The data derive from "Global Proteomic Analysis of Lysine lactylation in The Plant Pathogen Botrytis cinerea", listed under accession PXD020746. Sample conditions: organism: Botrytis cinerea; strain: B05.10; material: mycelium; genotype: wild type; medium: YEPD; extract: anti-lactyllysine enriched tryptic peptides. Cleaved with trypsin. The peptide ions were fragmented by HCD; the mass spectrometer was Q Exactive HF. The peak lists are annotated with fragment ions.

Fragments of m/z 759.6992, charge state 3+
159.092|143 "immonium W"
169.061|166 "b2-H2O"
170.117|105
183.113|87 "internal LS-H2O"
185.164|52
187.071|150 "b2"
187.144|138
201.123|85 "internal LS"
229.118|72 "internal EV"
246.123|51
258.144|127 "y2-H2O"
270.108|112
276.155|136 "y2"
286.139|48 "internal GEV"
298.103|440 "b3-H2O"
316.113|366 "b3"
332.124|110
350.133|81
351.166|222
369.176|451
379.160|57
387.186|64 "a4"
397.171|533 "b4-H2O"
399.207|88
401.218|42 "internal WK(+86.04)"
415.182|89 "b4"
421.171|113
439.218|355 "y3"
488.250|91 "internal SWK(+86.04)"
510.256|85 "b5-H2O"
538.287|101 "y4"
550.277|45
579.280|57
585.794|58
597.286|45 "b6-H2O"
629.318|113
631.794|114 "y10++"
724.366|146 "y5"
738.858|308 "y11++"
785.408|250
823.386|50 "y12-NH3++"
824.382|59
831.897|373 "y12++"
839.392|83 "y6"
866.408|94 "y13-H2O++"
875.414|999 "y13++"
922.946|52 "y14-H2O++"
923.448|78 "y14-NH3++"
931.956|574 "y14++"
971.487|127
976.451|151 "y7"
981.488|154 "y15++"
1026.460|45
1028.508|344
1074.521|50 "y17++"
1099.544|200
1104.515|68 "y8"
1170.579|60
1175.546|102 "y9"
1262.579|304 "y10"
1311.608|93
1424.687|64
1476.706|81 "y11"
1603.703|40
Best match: EGEVLSWK(+86.04)SAQHDWVYEK (fairly high)
Modifications: hydroxyisobutyrylation on K8
Calculated monoisotopic mass: 2276.0750 Da
Precursor mass error: +0.4 ppm
Intensity explained: 69%
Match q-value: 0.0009
Observed mass: 2276.076 Da
Stretches of unproven order: E17-K18